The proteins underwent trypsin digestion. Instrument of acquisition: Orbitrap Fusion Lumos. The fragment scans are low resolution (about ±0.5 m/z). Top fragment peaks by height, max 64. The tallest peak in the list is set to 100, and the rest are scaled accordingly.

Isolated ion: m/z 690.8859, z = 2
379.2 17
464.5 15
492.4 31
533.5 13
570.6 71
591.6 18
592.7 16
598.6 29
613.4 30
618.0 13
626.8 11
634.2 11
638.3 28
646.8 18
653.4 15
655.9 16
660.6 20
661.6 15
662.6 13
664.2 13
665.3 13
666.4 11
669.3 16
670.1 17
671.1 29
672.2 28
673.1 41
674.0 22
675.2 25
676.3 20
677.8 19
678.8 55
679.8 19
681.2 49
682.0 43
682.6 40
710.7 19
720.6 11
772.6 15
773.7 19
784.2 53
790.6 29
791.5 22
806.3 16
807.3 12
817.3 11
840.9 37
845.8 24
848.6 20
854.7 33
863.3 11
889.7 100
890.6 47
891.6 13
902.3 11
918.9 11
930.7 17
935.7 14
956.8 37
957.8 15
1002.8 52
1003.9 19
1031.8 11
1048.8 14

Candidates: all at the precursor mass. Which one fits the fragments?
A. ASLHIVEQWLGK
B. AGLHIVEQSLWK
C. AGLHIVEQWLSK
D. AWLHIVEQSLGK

The answer is B.

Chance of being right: 99%
Annotated peaks: y7 = 889.7 | y9²⁺ = 570.6 | y8 = 1002.8 | y7 13C = 890.6 | b5 = 492.4 | y6 = 790.6 | b8 = 848.6 | y8 13C = 1003.9 | b6 = 591.6 | b4 = 379.2 | a5 = 464.5 | b9 = 935.7 | b10 = 1048.8 | y4 = 533.5 | b7 = 720.6 | b10-NH3 = 1031.8